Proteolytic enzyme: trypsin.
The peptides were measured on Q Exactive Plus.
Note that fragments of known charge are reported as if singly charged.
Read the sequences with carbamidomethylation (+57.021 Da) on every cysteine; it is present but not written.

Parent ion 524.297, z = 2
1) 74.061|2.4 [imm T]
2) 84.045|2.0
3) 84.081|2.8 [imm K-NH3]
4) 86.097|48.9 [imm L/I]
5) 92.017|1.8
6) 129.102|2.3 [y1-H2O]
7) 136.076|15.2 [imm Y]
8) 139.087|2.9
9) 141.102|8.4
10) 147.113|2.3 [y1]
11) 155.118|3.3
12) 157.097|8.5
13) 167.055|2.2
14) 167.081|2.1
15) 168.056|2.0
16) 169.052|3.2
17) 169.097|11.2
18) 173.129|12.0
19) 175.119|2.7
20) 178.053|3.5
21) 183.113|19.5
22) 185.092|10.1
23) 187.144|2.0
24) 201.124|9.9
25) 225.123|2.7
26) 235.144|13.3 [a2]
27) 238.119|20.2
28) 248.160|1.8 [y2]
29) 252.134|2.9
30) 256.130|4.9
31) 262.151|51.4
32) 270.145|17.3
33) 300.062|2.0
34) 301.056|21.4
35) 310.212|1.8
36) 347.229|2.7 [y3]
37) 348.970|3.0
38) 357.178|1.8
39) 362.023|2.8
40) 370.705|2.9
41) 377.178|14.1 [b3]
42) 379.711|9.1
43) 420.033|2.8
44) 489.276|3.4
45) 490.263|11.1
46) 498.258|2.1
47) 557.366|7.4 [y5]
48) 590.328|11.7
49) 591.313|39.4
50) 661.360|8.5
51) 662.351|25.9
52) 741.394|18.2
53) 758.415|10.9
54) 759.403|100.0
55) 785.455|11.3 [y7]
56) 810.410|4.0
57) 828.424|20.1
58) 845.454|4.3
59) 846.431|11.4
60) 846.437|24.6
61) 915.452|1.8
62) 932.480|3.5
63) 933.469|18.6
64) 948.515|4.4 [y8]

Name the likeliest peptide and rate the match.
VYNNPIVTK, very strong

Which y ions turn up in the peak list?
y1, y2, y3, y5, y7 and y8.

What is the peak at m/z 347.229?
Assignment for m/z 347.229: y3, i.e. the last 3 residues (VTK), charge 1+.